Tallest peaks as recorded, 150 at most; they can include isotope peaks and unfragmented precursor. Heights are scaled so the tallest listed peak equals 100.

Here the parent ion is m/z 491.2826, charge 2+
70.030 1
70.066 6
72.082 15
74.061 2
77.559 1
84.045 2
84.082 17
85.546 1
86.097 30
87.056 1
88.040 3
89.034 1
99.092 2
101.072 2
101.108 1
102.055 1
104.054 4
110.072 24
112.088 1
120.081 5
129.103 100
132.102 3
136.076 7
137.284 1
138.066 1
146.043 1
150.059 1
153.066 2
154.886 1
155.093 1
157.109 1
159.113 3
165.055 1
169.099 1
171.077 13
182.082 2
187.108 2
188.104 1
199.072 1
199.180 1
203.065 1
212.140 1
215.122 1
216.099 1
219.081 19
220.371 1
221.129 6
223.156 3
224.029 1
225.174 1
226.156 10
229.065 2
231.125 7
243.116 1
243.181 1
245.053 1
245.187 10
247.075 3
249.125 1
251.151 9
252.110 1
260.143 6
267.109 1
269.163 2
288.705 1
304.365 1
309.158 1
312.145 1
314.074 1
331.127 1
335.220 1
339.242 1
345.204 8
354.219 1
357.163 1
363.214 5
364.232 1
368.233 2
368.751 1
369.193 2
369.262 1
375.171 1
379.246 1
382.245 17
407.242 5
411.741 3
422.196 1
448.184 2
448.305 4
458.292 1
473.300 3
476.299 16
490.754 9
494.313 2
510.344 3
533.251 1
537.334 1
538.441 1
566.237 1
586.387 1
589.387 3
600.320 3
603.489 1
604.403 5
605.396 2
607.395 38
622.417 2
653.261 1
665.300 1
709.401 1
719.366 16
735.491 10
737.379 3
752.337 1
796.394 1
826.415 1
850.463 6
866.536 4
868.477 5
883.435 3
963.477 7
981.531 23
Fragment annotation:
| m/z | ion |
|---|---|
| 70.07 | imm(P) |
| 84.08 | imm(K-NH3) |
| 86.10 | imm(L/I) |
| 88.04 | a1 |
| 101.11 | imm(K) |
| 104.05 | imm(M) |
| 110.07 | imm(H) |
| 132.10 | y1 |
| 219.08 | a2 |
| 229.07 | b2-H2O |
| 245.19 | y2 |
| 247.08 | b2 |
| 357.16 | b3-H2O |
| 363.21 | int PKH |
| 369.19 | b6++ |
| 375.17 | b3 |
| 379.25 | int KHL |
| 382.25 | y3 |
| 476.30 | int PKHL |
| 510.34 | y4 |
| 600.32 | b5 |
| 607.40 | y5 |
| 719.37 | b6-H2O |
| 735.49 | y6 |
| 737.38 | b6 |
| 850.46 | b7 |
| 866.54 | y7 |
Assignment: DMKPKHLL, 0.99
Molecular formula: C44H76N12O11S; Monoisotopic mass: 980.5477 Da; Precursor mass error: +3.0 ppm; Bond coverage: 7 of 7; From protein: GTP-binding protein 4 (GTPBP4, Q9BZE4); Position in protein: 615-622; Measured neutral mass: 980.551 Da; Order not fixed by the main ion series: none

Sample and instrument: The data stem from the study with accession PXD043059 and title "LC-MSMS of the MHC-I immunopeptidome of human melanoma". This one is from Homo sapiens. Experimental condition: extract: MHC class I immunoprecipitated peptides. The peptides were not produced by a protease digestion step. Note that the instrument was orbitrap.